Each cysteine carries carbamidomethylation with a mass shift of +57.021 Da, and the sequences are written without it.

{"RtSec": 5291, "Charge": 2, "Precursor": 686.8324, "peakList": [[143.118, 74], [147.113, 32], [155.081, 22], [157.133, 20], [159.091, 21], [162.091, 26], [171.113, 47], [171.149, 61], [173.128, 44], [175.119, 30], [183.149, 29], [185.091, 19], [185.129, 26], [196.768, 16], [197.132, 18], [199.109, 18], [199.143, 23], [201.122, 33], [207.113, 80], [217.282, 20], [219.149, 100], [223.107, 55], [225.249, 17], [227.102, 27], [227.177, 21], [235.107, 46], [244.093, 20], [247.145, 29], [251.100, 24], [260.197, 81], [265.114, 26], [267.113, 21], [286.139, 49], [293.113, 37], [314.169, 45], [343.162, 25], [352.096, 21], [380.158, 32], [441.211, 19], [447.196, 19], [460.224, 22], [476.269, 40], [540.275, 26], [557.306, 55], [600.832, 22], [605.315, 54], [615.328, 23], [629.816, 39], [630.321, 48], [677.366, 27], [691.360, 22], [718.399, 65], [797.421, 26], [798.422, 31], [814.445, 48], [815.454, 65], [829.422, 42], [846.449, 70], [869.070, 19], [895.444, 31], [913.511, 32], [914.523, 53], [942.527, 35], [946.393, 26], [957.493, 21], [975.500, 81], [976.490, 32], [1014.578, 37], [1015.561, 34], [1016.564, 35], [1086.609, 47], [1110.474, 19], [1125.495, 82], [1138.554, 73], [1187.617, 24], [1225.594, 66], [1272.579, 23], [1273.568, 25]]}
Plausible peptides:
1. FSYEQLETDLK, 0.99
Elemental formula: C62H93N13O22; Theoretical neutral mass: 1371.6558 Da; Intensity explained: 27%; Measured neutral mass: 1371.650 Da; Stretches of unproven order: T8-D9
Ions assigned: y1 +K at 147.113 | y2 +L at 260.197 | y4 +TD at 476.269 | y5 +E at 605.315 | y6 +L at 718.399 | y7 +Q at 846.449 | y8 +E at 975.500 | y9 +Y at 1138.554 | y10 +S at 1225.594 | b2 +FS at 235.107 | y7-NH3 at 829.422 | y8-H2O at 957.493 | b3-H2O at 380.158 | a2 at 207.113

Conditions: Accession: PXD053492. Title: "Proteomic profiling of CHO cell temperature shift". The sample analysed here came from Cricetulus griseus. The proteins underwent trypsin digestion. The fragmentation method was HCD, and the measurements were made on Orbitrap Eclipse.